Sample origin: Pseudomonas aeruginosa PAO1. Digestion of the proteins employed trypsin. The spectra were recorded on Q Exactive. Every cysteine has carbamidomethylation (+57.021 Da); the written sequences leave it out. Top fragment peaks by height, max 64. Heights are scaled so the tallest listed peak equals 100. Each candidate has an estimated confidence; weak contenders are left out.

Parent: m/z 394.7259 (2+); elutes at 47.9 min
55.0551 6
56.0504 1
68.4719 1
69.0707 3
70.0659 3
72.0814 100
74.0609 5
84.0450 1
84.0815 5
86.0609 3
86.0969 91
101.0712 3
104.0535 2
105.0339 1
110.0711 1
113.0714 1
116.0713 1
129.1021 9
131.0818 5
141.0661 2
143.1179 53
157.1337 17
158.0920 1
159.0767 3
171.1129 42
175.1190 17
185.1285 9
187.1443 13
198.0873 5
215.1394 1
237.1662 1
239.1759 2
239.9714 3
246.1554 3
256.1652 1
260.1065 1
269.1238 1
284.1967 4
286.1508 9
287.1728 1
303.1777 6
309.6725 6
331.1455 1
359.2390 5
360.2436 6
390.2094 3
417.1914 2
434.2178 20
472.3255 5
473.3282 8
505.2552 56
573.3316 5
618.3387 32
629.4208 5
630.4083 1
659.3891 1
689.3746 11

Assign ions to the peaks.
mz,ion
175.1190,y1
303.1777,y2
434.2178,y3
505.2552,y4
618.3387,y5
309.6725,y5^2
689.3746,y6
171.1129,b2
284.1967,b3
158.0920,y1-17
286.1508,y2-17
417.1914,y3-17
143.1179,a2
157.1337,AI-28 internal
185.1285,AI internal
256.1652,AIA internal
260.1065,MQ internal
331.1455,AMQ internal
72.0814,Imm-V
84.0450,Imm-Q-17
86.0969,Imm-L/I
101.0712,Imm-Q
104.0535,Imm-M

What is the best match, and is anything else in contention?
VAIAMQR (prob. 99%)

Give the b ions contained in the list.
b2 and b3.

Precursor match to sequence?
m/z (calc) = 394.7260; error = -0.2 ppm.

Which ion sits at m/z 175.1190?
The signal at m/z 175.1190 is annotated y1: the last residue (R), charge 1+.

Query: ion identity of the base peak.
The peak at m/z 72.0814 comes from Imm-V, that is, the immonium ion of valine.